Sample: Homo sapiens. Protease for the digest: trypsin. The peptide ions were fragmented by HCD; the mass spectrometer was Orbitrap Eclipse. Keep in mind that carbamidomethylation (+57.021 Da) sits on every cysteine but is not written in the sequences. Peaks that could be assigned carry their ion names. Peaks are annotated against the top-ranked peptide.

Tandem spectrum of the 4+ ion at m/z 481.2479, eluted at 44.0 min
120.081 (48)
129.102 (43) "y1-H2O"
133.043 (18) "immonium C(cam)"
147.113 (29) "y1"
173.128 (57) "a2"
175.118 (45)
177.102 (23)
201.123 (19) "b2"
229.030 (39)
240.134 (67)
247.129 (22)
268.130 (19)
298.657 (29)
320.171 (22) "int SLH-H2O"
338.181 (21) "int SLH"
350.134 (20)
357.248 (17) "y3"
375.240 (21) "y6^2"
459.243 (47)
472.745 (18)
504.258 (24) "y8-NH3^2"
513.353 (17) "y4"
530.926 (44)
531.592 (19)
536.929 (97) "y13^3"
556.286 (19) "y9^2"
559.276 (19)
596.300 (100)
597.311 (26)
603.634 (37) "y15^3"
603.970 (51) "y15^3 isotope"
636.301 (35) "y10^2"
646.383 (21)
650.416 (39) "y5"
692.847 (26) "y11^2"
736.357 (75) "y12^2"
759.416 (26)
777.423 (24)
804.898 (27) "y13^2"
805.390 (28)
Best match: LSLHSLCSCDVHRPLK - firm
Chemical formula: C81H136N26O24S2 | Monoisotopic mass: 1920.9662 Da | Mass error: -1.9 ppm | Bonds covered: 12 of 15 | Protein match: Copine-6 (CPNE6, O95741) | Organism: Homo sapiens | Measured neutral mass: 1920.962 Da | Order not shown by the fragments: S8-D10, P14-L15